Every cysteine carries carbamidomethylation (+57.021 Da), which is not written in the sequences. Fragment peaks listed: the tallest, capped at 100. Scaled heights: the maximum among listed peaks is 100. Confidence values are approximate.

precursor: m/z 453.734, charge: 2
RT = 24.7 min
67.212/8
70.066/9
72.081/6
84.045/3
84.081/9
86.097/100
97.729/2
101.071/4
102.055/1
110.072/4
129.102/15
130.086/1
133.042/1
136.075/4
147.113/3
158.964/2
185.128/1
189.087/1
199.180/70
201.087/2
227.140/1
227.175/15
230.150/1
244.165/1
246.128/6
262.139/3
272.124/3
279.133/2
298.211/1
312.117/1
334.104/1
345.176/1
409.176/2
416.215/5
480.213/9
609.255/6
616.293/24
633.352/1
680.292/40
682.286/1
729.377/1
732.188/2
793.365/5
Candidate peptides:
1. LLMEEGSK (prob. 90%)
PTMs: none
Elemental formula: C38H67N9O14S
Matched intensity: 76%
Bonds covered: 4 of 7
Protein: Serine/threonine-protein kinase TNNI3K (TNNI3K, Q59H18)
Protein positions: 218-225
Peak labels: y(1) at 147.113; y(6) at 680.292; y(7) at 793.365; b(2) at 227.175; b(5) at 616.293; y(1)-18 at 129.102; y(1)-17 at 130.086; a(2) at 199.180; immonium E-18 at 84.045; immonium K-17 at 84.081; immonium L/I at 86.097; immonium E at 102.055

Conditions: The sample is from Homo sapiens. Conditions of this sample: strain: M9-ENL1; material: cell lysate; extract: neutravidin pull-down with biotinylated micheliolide probe. The proteins were cleaved with trypsin. Mass spectrometer Q Exactive Plus, fragmentation HCD.